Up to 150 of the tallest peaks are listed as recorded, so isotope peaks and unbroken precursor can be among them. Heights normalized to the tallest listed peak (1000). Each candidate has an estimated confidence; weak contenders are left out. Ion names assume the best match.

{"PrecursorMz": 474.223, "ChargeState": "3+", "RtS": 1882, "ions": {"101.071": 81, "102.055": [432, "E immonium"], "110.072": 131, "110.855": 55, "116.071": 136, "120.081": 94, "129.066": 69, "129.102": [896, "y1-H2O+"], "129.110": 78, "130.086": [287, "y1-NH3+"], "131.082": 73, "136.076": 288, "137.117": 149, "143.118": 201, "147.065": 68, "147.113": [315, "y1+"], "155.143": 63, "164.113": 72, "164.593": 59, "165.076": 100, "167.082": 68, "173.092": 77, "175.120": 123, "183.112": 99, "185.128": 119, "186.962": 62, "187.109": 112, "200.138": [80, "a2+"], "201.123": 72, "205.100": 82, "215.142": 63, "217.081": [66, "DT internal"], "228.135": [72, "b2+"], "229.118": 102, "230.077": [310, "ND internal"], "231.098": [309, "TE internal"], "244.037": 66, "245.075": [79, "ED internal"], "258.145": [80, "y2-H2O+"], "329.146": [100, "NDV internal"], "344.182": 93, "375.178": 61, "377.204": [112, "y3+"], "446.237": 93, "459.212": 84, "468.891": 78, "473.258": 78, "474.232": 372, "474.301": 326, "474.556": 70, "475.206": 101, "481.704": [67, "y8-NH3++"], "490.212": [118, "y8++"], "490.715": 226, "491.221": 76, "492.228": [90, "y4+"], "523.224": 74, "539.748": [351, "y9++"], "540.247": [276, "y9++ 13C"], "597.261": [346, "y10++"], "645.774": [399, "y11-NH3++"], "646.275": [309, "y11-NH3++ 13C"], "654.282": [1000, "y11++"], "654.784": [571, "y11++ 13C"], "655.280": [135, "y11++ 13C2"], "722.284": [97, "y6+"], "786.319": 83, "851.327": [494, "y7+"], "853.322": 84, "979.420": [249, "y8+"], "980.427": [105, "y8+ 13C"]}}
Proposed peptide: INDVKEDDDTEK 99%
PTMs: none | Chemical formula: C57H93N15O27 | Theoretical neutral mass: 1419.6365 Da | Share of listed intensity explained: 62% | Source protein: TBC1 domain family member 9 (TBC1D9, Q6ZT07) | Protein positions: 129-140 | Taxon: Homo sapiens | Neutral mass: 1419.647 Da | Order not fixed by the main ion series: T10-E11

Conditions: Biological source: Homo sapiens. Sample details: material: prostate tissue, FFPE radical prostatectomy; extract: whole cell protein extract, FASP digest; method: super-SILAC spike-in, SAX fractionation, Q Exactive. The enzyme used for digestion was trypsin. Frag. method: HCD.